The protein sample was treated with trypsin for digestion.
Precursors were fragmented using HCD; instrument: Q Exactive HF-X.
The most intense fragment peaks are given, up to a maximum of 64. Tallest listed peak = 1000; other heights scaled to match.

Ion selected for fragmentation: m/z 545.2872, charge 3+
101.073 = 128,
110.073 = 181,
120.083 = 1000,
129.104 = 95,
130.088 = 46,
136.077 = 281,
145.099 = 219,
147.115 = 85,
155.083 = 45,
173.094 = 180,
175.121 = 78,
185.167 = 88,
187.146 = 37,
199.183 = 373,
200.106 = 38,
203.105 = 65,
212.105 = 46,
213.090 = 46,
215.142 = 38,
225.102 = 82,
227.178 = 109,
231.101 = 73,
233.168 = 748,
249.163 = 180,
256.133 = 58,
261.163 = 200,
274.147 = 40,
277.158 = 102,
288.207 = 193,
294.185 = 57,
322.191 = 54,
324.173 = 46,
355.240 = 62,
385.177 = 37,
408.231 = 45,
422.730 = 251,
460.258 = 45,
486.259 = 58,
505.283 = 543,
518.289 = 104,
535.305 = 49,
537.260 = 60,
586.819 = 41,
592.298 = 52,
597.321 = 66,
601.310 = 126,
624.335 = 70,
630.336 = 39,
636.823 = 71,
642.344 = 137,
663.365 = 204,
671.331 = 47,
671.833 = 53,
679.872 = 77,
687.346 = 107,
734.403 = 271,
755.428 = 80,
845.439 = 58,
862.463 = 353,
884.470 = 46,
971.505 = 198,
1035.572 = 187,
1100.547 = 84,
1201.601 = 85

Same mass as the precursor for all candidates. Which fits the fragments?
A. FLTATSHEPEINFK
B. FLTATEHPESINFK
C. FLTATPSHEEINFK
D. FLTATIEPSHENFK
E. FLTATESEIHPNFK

Best fit: E

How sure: 0.99
Assignments:
110.07 → Imm-H
120.08 → Imm-F
129.10 → y1-H2O
130.09 → y1-NH3
145.10 → internal-TA-CO
147.12 → y1
155.08 → internal-TA-H2O
173.09 → internal-TA
187.15 → internal-LT-CO
203.11 → internal-TE-CO
212.11 → internal-PN
213.09 → internal-TE-H2O
215.14 → internal-LT
231.10 → internal-TE
233.17 → a2
261.16 → b2
277.16 → y2-NH3
294.19 → y2
408.23 → y3
486.26 → y8++
505.28 → y4
592.30 → y10-H2O++
601.31 → y10++
636.82 → y11++
642.34 → y5
687.35 → y12++
755.43 → y6
884.47 → y7
971.51 → y8
1100.55 → y9
1201.60 → y10
Looks chimeric with: LIQAGANVFR, 2+, precursor 544.82. Ions: y1 175.12, b2 227.18, y2 322.19, b3 355.24, y4 535.31, y6 663.37, y7 734.40, y8 862.46